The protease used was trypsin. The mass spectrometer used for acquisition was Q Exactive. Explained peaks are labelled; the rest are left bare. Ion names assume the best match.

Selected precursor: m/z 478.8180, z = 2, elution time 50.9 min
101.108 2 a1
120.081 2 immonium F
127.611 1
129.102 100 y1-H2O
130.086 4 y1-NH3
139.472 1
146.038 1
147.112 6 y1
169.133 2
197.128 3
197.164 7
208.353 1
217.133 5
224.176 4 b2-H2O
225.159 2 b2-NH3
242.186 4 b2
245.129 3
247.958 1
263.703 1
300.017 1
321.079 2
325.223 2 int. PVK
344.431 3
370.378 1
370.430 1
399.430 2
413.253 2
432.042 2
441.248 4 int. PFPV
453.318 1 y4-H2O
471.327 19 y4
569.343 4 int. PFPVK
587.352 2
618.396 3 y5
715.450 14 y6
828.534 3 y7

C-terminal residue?
Lysine, i.e. K.

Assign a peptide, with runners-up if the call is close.
KLPFPVKK
Conf.: 0.99